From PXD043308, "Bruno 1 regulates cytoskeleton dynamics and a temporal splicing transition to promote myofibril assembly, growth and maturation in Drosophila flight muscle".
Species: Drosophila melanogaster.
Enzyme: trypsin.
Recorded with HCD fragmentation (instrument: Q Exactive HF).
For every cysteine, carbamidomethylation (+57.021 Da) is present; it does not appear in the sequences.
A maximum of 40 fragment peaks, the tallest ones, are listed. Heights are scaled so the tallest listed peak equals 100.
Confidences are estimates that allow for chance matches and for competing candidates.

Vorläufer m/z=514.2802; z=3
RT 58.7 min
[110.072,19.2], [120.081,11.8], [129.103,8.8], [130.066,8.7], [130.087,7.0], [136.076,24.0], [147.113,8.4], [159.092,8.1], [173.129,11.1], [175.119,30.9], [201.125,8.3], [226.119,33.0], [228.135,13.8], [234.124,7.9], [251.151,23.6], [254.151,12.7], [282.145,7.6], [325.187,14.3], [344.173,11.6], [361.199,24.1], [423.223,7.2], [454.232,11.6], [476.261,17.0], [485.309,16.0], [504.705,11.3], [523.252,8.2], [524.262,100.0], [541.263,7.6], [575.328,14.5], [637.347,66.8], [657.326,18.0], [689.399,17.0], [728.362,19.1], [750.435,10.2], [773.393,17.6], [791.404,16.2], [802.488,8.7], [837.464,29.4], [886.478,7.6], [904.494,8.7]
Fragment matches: 175.119 [y1], 361.199 [y2], 524.262 [y3], 637.347 [y4], 750.435 [y5], 837.464 [y6], 251.151 [b2], 476.261 [b4], 575.328 [b5], 791.404 [b7], 904.494 [b8], 344.173 [y2-17], 773.393 [b7-18], 886.478 [b8-18], 173.129 [int(SL-28)], 201.125 [int(SL)], 226.119 [int(PQ)], 228.135 [int(QV)], 325.187 [int(PQV)], 454.232 [int(PQVE)], 541.263 [int(PQVES)], 110.072 [imm H], 136.076 [imm Y], 159.092 [imm W]
ID: LHPQVESLIYWR (high)
Calculated mass: 1539.8198 Da
Precursor mass error: -0.7 ppm
Matched intensity: 75%
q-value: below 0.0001
Precursor neutral mass: 1539.819 Da